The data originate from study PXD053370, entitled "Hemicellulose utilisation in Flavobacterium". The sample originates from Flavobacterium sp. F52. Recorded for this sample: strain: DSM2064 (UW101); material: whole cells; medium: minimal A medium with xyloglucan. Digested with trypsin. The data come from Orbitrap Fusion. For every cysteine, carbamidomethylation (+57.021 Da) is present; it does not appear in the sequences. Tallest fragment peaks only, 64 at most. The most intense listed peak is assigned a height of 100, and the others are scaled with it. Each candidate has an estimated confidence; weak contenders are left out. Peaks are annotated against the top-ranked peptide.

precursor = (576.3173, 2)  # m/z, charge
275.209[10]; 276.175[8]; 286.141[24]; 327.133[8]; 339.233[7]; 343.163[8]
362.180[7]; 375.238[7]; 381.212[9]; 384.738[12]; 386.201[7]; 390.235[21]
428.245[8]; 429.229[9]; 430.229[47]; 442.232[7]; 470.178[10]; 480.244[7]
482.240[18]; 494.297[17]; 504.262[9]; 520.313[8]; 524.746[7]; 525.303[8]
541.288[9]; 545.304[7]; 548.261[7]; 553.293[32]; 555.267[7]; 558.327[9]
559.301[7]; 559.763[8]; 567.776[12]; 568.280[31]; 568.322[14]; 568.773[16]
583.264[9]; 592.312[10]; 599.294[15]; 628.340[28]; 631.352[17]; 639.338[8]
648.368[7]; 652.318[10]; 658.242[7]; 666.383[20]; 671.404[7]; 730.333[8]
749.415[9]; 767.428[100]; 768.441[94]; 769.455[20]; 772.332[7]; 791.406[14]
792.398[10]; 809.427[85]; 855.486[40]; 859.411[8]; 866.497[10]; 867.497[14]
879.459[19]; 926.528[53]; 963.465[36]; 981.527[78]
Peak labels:
m/z 275.209: y2 +KK
m/z 390.235: y3 +D
m/z 553.293: y4 +Y
m/z 666.383: y5 +L
m/z 767.428: y6 +T
m/z 866.497: y7 +V
m/z 981.527: y8 +D
m/z 286.141: b3 +GID
m/z 648.368: y5-H2O
m/z 749.415: y6-H2O
m/z 859.411: b8-H2O
Putative peptide: GIDVTLYDKK (confidence 99%)
PTMs: none; Formula: C52H86N12O17; Calculated monoisotopic mass: 1150.6234 Da; Intensity explained: 27%; Bond coverage: 7 of 9; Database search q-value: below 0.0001
Probably mixed in: GMGGSMHIFSK/2 at m/z 576.27, with y3 381.212, y4 494.297, y5 631.352, b7 658.242